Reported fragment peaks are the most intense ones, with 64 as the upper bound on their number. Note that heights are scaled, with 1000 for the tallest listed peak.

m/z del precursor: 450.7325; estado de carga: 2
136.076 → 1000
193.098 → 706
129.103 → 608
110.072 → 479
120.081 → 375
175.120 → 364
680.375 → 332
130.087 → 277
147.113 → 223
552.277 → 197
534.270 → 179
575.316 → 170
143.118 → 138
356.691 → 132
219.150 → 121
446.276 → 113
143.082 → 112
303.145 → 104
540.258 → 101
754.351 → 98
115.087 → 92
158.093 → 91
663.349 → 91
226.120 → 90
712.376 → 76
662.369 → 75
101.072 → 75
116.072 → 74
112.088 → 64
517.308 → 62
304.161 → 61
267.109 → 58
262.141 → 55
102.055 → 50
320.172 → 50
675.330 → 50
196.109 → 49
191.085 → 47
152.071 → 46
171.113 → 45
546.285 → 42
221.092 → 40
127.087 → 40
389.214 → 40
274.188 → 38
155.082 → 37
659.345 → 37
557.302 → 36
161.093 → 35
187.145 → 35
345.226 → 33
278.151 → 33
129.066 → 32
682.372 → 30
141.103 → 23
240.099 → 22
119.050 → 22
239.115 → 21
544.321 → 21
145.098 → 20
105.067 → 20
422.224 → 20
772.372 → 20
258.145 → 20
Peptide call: GYYRVDK, probability 0.99
Mods: none
Theoretical neutral mass: 899.4501 Da
Precursor mass error: +0.4 ppm
Intensity explained: 51%
Bonds covered: 6 of 6
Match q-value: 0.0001
Protein match: glutamate--tRNA ligase (NCU08894, Q1K698)
Position in protein: 604-610
Protein's organism: Neurospora crassa
Precursor neutral mass: 899.450 Da
Labelled peaks: 136.08 [imm(Y)], 193.10 [a2], 129.10 [y1-H2O], 680.38 [y5], 130.09 [y1-NH3], 147.11 [y1], 534.27 [internal-YRVD], 540.26 [b4], 754.35 [b6], 663.35 [y5-NH3], 662.37 [y5-H2O], 112.09 [imm(R-NH3)], 517.31 [y4], 262.14 [y2], 320.17 [b5 2+], 221.09 [b2], 422.22 [y6 2+]

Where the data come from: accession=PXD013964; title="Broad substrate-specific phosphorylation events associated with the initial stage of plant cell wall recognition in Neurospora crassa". Biological source: Neurospora crassa. Experimental condition: strain: FGSC 2489; genotype: wild type; medium: Vogel's salts, pre-grown on 2% sucrose; treatment: D-xylose; dose: 2 mM; time: 2 minute. Proteins were subjected to digestion with trypsin. Which instrument? Q Exactive.